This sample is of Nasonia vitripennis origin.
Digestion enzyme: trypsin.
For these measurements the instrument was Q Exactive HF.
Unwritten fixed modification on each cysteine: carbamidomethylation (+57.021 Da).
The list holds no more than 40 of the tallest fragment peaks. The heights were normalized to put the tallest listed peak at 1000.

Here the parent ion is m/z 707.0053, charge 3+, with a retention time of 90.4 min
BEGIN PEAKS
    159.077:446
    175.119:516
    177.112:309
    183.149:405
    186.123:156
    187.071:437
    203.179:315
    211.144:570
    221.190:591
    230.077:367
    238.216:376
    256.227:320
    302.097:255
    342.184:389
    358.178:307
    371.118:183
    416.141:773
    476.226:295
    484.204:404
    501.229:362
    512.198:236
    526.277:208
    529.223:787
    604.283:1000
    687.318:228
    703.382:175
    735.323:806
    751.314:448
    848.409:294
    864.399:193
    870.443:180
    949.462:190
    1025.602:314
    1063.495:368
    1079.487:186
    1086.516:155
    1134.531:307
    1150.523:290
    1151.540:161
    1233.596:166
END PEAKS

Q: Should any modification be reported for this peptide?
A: Yes, modified as follows: oxidation on M8.

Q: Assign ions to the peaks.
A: 175.119 = y1, 476.226 = y3, 604.283 = y5, 735.323 = y6, 848.409 = y7, 949.462 = y8, 1063.495 = y9, 1134.531 = y10, 1233.596 = y11, 187.071 = b2, 302.097 = b3, 416.141 = b4, 529.223 = b5, 512.198 = b5-NH3, 159.077 = a2, 501.229 = a5, 183.149 = int IP-CO, 211.144 = int IP, 230.077 = int DN, 358.178 = int PLM[+15.9949]

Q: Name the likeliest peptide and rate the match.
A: DADNIPLM[+15.9949]VANTLMGAWDR (0.98)

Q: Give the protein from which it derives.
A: Mitochondrial-processing peptidase subunit beta (100115333, A0A7M6UG10), residues 295 to 313.

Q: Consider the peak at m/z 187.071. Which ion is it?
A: m/z 187.071, ion b2, the first 2 residues (DA), charge 1+.